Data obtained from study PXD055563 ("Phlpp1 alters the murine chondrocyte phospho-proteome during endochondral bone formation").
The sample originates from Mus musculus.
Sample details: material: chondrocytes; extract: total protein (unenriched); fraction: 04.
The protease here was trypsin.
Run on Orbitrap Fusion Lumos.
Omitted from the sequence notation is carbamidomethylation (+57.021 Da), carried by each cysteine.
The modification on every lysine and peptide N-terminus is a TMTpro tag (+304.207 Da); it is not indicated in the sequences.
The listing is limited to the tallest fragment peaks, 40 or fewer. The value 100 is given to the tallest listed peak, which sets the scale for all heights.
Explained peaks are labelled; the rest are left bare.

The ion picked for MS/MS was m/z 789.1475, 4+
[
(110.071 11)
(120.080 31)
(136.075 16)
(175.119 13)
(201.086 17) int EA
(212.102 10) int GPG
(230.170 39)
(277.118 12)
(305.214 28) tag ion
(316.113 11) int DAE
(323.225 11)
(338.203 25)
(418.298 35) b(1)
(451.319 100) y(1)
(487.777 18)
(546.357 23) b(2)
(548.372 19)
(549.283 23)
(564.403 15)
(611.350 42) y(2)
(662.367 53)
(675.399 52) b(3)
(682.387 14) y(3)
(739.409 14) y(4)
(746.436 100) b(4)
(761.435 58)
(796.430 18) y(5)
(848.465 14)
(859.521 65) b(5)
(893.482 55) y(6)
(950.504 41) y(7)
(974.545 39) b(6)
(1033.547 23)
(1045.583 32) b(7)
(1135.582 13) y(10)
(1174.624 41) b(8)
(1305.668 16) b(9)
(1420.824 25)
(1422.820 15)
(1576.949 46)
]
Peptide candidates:
1. LQEALDAEMLEDEAGVGGAGPGGACK 0.99
Mods: only the fixed ones
Error: -0.2 ppm
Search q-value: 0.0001